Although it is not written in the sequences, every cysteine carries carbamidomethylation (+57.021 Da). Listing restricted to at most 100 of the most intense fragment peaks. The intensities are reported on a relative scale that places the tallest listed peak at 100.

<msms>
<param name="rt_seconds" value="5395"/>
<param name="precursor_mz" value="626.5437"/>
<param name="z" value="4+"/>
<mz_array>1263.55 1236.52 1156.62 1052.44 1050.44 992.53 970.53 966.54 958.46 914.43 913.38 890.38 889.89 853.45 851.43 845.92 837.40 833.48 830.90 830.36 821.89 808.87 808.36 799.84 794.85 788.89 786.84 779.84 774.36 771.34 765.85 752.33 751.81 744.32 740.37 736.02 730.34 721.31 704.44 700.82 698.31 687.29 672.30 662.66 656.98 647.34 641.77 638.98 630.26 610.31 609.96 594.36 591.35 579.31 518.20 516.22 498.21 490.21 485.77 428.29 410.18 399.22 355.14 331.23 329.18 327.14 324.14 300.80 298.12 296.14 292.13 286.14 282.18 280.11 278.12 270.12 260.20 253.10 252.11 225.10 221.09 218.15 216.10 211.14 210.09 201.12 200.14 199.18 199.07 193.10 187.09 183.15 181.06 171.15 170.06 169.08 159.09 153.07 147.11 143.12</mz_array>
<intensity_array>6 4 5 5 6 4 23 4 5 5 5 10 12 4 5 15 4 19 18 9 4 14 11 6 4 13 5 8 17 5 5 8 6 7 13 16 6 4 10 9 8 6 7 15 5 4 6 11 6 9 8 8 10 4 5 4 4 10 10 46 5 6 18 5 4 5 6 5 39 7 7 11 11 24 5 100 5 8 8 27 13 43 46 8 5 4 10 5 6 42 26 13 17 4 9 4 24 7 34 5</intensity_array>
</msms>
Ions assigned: {"y1": 147.11, "Imm-W": 159.09, "int PI-28": 183.15, "int GY-28": 193.10, "y2-18": 200.14, "y2-17": 201.12, "int PI": 211.14, "y2": 218.15, "int GY": 221.09, "int SH": 225.10, "int HN": 252.11, "a2": 270.12, "int ASH-18": 278.12, "b2-18": 280.11, "int PIA": 282.18, "int GYA": 292.13, "int ASH": 296.14, "b2": 298.12, "int HW": 324.14, "a3": 327.14, "y3": 331.23, "b3": 355.14, "int ASHN": 410.18, "y4": 428.29, "y8(2+)": 485.77, "a4": 490.21, "b4": 518.20, "y5": 591.35, "y15(3+)": 609.96, "y16(3+)": 638.98, "y10(2+)": 647.34, "y17(3+)": 662.66, "y6": 704.44, "y19(3+)": 736.02, "y13(2+)": 788.89, "y7": 833.48, "y14-17(2+)": 837.40, "y14(2+)": 845.92, "y8": 970.53, "y9": 1156.62}
Peptide matches:
1) [Glu->pyro-Glu]-EWGYASHNGPEHWHELYPIAK | likely
Measured neutral mass: 2502.146 Da

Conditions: Sampled organism(s): Rattus norvegicus. Liver homogenized in sodium deoxycholate buffer, reduced/alkylated (TCEP, chloroacetamide), trypsin digested, SDB-RPS StageTip cleanup; nanoLC C18 120 min gradient, Q Exactive HF-X DDA top20 HCD positive mode; MaxQuant LFQ. Sample conditions: strain: Sprague-Dawley; material: liver; treatment: none (standard diet alone); dose: 0 mg/kg body weight; medium: standard diet; time: 12 weeks. Protease: trypsin. Fragmentation used: HCD.